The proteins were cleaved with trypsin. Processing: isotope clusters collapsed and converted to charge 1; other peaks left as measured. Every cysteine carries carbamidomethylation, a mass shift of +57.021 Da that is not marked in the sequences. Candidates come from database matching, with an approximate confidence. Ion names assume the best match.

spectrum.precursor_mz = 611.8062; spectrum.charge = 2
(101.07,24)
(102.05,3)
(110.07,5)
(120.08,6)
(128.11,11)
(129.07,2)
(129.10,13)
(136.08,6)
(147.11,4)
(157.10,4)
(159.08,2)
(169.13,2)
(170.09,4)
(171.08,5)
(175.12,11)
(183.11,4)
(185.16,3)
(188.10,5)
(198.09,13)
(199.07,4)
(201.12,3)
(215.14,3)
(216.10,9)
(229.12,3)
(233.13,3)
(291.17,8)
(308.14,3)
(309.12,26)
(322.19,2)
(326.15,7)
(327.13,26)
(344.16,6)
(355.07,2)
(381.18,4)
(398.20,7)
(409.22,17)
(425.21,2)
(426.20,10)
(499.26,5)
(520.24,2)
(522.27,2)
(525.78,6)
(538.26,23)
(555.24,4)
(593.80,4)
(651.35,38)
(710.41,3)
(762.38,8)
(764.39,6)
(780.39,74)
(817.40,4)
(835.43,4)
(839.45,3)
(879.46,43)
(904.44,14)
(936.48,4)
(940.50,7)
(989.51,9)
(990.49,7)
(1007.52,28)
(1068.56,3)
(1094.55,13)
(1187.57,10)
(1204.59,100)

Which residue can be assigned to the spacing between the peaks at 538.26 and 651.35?
Difference 113.09, in line with leucine or isoleucine (L/I) (residue mass 113.08).

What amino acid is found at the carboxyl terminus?
Residue: arginine (R).

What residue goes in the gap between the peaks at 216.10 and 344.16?
Subtraction gives 128.06, which matches the residue mass of glutamine (Q) (128.06).

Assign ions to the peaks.
101.07,a1
102.05,E immonium
120.08,F immonium
175.12,y1
188.10,a2
198.09,b2-H2O
199.07,b2-NH3
201.12,int(VE-CO)
216.10,b2
229.12,int(VE)
322.19,y2
326.15,b3-H2O
327.13,b3-NH3
344.16,b3
409.22,y3
425.21,b4-H2O
426.20,b4-NH3
538.26,y4
555.24,b5-NH3
651.35,y5
762.38,y6-H2O
780.39,y6
879.46,y7
989.51,y8-H2O
990.49,y8-NH3
1007.52,y8
1094.55,y9

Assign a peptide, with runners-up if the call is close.
QSQVELESFR, probability 99%

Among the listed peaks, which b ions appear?
b2 and b3.

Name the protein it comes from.
Coilin (A0A650DI44), residues 418 to 427.

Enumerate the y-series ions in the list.
y1, y2, y3, y4, y5, y6, y7, y8 and y9.